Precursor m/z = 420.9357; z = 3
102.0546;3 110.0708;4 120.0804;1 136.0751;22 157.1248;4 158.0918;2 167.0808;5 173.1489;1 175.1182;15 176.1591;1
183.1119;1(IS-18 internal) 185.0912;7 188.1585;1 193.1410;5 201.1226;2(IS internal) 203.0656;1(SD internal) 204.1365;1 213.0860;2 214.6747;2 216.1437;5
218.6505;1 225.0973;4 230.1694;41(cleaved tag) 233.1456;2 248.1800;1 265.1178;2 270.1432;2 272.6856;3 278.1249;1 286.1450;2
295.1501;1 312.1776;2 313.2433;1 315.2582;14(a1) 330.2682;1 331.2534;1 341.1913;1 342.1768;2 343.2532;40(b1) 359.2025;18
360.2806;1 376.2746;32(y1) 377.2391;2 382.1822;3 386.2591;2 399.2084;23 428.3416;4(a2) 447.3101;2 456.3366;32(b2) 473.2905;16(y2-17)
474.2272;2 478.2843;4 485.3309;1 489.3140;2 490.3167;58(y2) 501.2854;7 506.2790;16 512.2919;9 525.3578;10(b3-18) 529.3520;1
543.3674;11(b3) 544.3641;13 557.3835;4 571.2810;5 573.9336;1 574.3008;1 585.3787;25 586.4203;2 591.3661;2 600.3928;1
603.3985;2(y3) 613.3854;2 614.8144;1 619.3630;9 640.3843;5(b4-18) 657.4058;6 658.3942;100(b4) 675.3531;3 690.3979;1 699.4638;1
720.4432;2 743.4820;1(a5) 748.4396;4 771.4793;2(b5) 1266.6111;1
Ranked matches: {"(tmt)-LISDINK(tmt)": "95%"}
Precursor error: -0.2 ppm
Share of listed intensity explained: 56%
Cleavages seen: 6 of 6
Measured neutral mass: 1259.785 Da
Residues the ladder does not order: none
Apparently also in the isolation window: (tmt)-ILEYISHR [z=3] - y1 (175.1182), y2 (312.1776), y3 (399.2084), y4 (512.2919), b3 (585.3787), y5 (675.3531), b4 (748.4396)

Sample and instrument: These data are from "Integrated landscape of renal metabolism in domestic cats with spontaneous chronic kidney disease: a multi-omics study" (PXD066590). The biological material was derived from Felis catus. Conditions of this sample: material: kidney cortex. The proteins had been digested by trypsin. The mass spectrometer was Orbitrap Fusion Lumos.